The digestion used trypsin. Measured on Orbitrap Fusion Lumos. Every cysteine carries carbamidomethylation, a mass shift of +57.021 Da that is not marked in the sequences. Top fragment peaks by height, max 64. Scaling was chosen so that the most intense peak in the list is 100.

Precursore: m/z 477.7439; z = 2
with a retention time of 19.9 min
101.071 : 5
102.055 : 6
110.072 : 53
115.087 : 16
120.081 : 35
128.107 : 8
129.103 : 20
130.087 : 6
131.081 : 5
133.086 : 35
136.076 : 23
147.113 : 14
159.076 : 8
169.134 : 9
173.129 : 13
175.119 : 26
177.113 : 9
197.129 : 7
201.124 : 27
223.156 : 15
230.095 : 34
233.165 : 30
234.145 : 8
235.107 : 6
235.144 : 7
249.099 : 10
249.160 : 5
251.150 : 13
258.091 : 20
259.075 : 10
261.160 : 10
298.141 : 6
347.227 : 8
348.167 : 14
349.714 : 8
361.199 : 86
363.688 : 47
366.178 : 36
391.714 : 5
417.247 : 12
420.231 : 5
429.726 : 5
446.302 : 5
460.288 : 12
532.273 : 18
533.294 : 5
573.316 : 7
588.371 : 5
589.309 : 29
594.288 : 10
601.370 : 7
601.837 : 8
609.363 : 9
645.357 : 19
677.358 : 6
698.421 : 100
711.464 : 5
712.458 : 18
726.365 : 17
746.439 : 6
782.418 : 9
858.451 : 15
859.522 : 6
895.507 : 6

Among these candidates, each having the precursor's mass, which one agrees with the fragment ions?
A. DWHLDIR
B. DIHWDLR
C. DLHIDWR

Select C (DLHIDWR). Ion matches (b and y): 2 for A, 6 for B and 8 for C.

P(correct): 0.99
Peak labels:
ion	m/z
y1	175.119
y2	361.199
y4	589.309
y5	726.365
y5++	363.688
y6++	420.231
b3	366.178
b5	594.288
b3-H2O	348.167
a2	201.124
imm. H	110.072